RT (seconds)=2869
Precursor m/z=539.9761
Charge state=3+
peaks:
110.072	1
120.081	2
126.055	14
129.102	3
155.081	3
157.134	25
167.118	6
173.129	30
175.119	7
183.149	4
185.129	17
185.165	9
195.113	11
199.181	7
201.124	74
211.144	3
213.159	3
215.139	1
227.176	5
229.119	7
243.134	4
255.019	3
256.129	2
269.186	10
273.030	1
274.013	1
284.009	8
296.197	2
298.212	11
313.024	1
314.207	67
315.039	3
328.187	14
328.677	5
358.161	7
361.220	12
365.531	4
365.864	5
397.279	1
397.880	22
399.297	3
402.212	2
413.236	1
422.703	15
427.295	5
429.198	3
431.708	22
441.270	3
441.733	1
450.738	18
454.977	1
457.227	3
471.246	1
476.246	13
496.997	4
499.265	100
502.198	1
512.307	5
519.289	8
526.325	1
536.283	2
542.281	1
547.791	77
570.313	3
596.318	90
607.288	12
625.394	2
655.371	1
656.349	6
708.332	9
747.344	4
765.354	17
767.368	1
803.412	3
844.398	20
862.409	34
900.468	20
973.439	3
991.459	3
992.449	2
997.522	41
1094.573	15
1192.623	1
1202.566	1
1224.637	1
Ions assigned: 110.072 is immonium H | 120.081 is immonium F | 167.118 is int PP-CO | 173.129 is a2 | 175.119 is y1 | 183.149 is int LP-CO | 195.113 is int PP | 199.181 is int LL-CO | 201.124 is b2 | 211.144 is int LP | 227.176 is int LL | 296.197 is b3-H2O | 314.207 is b3 | 328.677 is y6²⁺ | 399.297 is a4 | 402.212 is y7²⁺ | 427.295 is b4 | 441.733 is y8-H2O²⁺ | 450.738 is y8²⁺ | 499.265 is y9²⁺ | 519.289 is y5 | 536.283 is int PPPPF | 547.791 is y10²⁺ | 596.318 is y11²⁺ | 656.349 is y6 | 803.412 is y7 | 900.468 is y8 | 997.522 is y9 | 1094.573 is y10
Peptide matches:
  SLLLPPPPFHGSISR (very strong, 99%)
Modifications: none | Error: +1.6 ppm | Matched intensity: 62% | Protein match: PABIR family member 1 (PABIR3, Q6P4D5) | Location: 62-76 | Species: Homo sapiens | Observed mass: 1616.906 Da | Residues whose order the peaks leave open: S1-L2, G11-S14

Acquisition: Sample from Homo sapiens. Enzyme used for proteolysis: trypsin. Precursor fragmentation: HCD.